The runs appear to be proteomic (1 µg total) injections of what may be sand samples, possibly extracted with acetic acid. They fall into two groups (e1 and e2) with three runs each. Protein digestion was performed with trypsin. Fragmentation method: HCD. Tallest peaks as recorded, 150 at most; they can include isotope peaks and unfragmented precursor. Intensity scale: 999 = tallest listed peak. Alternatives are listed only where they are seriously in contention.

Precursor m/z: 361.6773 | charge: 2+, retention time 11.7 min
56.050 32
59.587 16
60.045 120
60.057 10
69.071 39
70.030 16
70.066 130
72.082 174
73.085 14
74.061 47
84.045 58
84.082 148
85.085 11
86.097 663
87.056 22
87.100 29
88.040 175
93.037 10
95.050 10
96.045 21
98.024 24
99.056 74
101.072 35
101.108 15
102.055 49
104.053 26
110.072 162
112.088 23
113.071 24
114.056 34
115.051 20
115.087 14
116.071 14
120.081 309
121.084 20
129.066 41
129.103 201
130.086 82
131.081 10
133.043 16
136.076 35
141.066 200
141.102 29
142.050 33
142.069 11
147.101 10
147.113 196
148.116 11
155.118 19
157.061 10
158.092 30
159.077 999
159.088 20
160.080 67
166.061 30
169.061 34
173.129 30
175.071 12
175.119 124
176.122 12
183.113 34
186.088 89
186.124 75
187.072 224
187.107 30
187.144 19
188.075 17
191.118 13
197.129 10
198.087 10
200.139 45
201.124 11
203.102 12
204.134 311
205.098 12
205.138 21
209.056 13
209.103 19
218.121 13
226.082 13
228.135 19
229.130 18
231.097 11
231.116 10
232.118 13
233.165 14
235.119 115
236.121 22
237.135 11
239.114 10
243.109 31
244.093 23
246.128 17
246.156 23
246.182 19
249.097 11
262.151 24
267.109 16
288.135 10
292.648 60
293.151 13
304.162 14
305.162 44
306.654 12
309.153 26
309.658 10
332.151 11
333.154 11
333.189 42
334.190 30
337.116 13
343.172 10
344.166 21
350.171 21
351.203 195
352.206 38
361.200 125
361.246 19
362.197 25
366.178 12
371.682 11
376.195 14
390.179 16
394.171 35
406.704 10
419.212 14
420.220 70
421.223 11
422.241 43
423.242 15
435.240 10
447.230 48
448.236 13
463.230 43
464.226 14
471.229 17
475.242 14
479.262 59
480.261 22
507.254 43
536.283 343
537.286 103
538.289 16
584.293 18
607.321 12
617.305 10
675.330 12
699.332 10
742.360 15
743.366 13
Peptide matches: {"DAGGAFGK": 0.99}
Theoretical neutral mass: 721.3395 Da
Precursor mass error: +0.8 ppm
Backbone bonds with an ion: 7 of 7
Precursor neutral mass: 721.340 Da
Residues whose order the peaks leave open: none
Assigned peaks:
| m/z | ion |
|---|---|
| 84.082 | imm. K-17 |
| 85.085 | imm. K-17+i |
| 87.056 | int. GG-28 |
| 88.040 | a1 |
| 101.072 | int. AG-28 |
| 101.108 | imm. K |
| 115.051 | int. GG |
| 120.081 | imm. F |
| 121.084 | imm. F+i |
| 129.066 | int. AG |
| 129.103 | y1-18 |
| 130.086 | y1-17 |
| 147.113 | y1 |
| 148.116 | y1+i |
| 159.077 | a2 |
| 160.080 | a2+i |
| 169.061 | b2-18 |
| 186.088 | int. AGG |
| 186.124 | y2-18 |
| 187.072 | b2 |
| 187.107 | y2-17 |
| 188.075 | b2+i |
| 204.134 | y2 |
| 205.098 | int. FG |
| 205.138 | y2+i |
| 226.082 | b3-18 |
| 244.093 | b3 |
| 304.162 | y7^2 |
| 333.154 | int. GGAF |
| 351.203 | y3 |
| 352.206 | y3+i |
| 422.241 | y4 |
| 423.242 | y4+i |
| 479.262 | y5 |
| 480.261 | y5+i |
| 536.283 | y6 |
| 537.286 | y6+i |
| 538.289 | y6+2i |
| 607.321 | y7 |